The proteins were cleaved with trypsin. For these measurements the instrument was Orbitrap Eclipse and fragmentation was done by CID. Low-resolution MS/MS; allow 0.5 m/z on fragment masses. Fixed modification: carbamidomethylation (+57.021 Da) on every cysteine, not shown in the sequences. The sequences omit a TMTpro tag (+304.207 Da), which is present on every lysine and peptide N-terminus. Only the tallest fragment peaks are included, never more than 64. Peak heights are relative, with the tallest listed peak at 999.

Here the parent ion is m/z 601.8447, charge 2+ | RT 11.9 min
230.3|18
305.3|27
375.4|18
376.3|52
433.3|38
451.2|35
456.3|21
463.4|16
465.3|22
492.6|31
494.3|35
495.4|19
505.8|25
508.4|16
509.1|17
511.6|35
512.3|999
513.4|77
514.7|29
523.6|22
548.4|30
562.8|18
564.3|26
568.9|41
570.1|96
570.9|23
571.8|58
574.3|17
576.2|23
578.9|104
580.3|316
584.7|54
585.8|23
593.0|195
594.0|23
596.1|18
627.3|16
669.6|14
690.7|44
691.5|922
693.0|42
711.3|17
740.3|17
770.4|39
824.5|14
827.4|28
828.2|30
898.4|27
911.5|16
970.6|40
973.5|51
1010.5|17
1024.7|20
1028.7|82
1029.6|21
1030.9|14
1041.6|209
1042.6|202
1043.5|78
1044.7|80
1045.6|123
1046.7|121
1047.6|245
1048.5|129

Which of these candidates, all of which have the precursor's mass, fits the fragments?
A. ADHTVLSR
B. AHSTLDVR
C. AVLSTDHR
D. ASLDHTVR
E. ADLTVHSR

Candidate D: ASLDHTVR. Count the b and y ions that match: 6 for A, 7 for B, 4 for C, 13 for D and 4 for E.

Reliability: confident, 99%
Annotated peaks: y3 at 375.4, b1 at 376.3, y4-H2O at 494.3, y4 at 512.3, y4 isotope at 513.4, a3 at 548.4, precursor-H2O++ at 593.0, b4 at 691.5, y7 at 827.4, b7 at 1028.7, b7 isotope at 1029.6